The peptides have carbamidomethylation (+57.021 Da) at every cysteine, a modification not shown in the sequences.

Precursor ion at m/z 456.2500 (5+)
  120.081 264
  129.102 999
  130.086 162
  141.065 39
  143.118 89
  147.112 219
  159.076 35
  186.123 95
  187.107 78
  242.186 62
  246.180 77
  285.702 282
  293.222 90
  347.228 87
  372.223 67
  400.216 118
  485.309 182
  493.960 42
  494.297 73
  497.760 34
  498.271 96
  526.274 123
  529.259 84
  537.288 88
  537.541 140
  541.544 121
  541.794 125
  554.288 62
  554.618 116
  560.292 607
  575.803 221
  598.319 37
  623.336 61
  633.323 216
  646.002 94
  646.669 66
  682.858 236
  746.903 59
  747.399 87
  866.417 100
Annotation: y1 +K (147.112) | y2 +V (246.180) | y3 +T (347.228) | y4 +F (494.297) | y5 +E (623.336) | y7 +DQ (866.417) | y8++ +K (497.760) | y9++ +G (526.274) | y10++ +V (575.803) | y11++ +D (633.323) | y12++ +V (682.858) | y13++ +K (746.903) | y13+++ (498.271) | y15+++ +GE (560.292) | y18+++ +SGL (646.002) | b2 +IK (242.186) | b5 +VSG (485.309) | y1-H2O (129.102) | y1-NH3 (130.086) | internal GK (186.123) | internal VS (187.107) | internal KVSG (372.223) | internal DVGK (400.216) | imm F (120.081) | y13++ isotope (747.399)
Call: IKVSGLGEKVDVGKDQEFTVK picked at isotope +1, strong, 90%
Backbone bonds with an ion: 16 of 20 | Order not shown by the fragments: I1-K2, S4-G5, G7-E8, D15-Q16

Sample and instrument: The sample material stems from Homo sapiens. The sample: clinical group: acute myeloid leukemia; method: Q Exactive LC-MS/MS. Peptides were produced with trypsin as the protease. The method of fragmentation was HCD.